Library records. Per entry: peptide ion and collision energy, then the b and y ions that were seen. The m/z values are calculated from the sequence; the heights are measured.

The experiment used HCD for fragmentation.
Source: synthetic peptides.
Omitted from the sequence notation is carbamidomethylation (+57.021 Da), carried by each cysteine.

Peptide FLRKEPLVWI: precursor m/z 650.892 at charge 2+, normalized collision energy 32
• mz 132.10 abund 3 "y1"
• mz 318.18 abund 40 "y2"
• mz 337.70 abund 2 "b5²⁺"
• mz 386.23 abund 7 "b6²⁺"
• mz 417.25 abund 5 "y3"
• mz 417.26 abund 5 "b3"
• mz 442.77 abund 17 "y7²⁺"
• mz 442.77 abund 17 "b7²⁺"
• mz 492.31 abund 19 "b8²⁺"
• mz 545.36 abund 4 "b4"
• mz 585.35 abund 20 "b9²⁺"
• mz 627.39 abund 2 "y5"
• mz 674.40 abund 19 "b5"
• mz 771.45 abund 3 "b6"
• mz 884.52 abund 33 "y7"
• mz 884.54 abund 33 "b7"
• mz 983.60 abund 100 "b8"
• mz 1169.68 abund 5 "b9"

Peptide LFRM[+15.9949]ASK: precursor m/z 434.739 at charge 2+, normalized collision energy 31
• mz 147.11 abund 100 "y1"
• mz 234.14 abund 35 "y2"
• mz 261.16 abund 6 "b2"
• mz 305.18 abund 9 "y3"
• mz 318.17 abund 4 "b5²⁺"
• mz 361.69 abund 6 "b6²⁺"
• mz 378.20 abund 22 "y6²⁺"
• mz 452.22 abund 4 "y4"
• mz 564.30 abund 13 "b4"
• mz 608.32 abund 33 "y5"
• mz 635.33 abund 30 "b5"
• mz 722.37 abund 37 "b6"
• mz 755.39 abund 29 "y6"

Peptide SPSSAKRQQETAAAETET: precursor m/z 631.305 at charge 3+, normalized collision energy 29
• mz 120.07 abund 61 "y1"
• mz 185.09 abund 18 "b2"
• mz 249.11 abund 9 "y2"
• mz 272.12 abund 7 "b3"
• mz 350.16 abund 5 "y3"
• mz 359.16 abund 4 "b4"
• mz 421.73 abund 1 "b8²⁺"
• mz 430.19 abund 4 "b5"
• mz 479.20 abund 1 "y4"
• mz 485.76 abund 2 "b9²⁺"
• mz 550.28 abund 5 "b10²⁺"
• mz 558.29 abund 2 "b6"
• mz 600.80 abund 8 "b11²⁺"
• mz 636.32 abund 28 "b12²⁺"
• mz 671.84 abund 72 "b13²⁺"
• mz 707.36 abund 84 "b14²⁺"
• mz 771.88 abund 100 "b15²⁺"
• mz 822.40 abund 50 "b16²⁺"
• mz 842.45 abund 2 "b8"
• mz 886.92 abund 26 "b17²⁺"
• mz 970.51 abund 2 "b9"
• mz 1099.55 abund 4 "b10"
• mz 1200.60 abund 2 "b11"
• mz 1271.63 abund 3 "b12"
• mz 1342.67 abund 2 "b13"
• mz 1413.71 abund 1 "b14"

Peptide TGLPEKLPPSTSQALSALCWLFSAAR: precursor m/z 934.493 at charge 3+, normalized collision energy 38
• mz 159.08 abund 43 "b2"
• mz 175.12 abund 100 "y1"
• mz 246.16 abund 25 "y2"
• mz 272.16 abund 56 "b3"
• mz 317.19 abund 24 "y3"
• mz 404.23 abund 75 "y4"
• mz 498.26 abund 14 "b5"
• mz 551.29 abund 96 "y5"
• mz 626.35 abund 16 "b6"
• mz 641.32 abund 12 "y11²⁺"
• mz 664.38 abund 42 "y6"
• mz 704.38 abund 25 "b14²⁺"
• mz 739.43 abund 63 "b7"
• mz 804.44 abund 11 "b16²⁺"
• mz 850.46 abund 78 "y7"
• mz 1010.49 abund 99 "y8"
• mz 1121.62 abund 11 "b11"
• mz 1123.57 abund 68 "y9"
• mz 1194.61 abund 44 "y10"
• mz 1281.64 abund 76 "y11"
• mz 1394.72 abund 25 "y12"
• mz 1465.76 abund 16 "y13"

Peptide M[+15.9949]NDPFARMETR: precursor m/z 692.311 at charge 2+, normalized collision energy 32
• mz 175.12 abund 9 "y1"
• mz 262.09 abund 3 "b2"
• mz 276.17 abund 25 "y2"
• mz 346.68 abund 1 "y5²⁺"
• mz 377.11 abund 1 "b3"
• mz 504.26 abund 100 "y8²⁺"
• mz 536.25 abund 2 "y4"
• mz 618.79 abund 3 "y10²⁺"
• mz 1108.46 abund 4 "b9"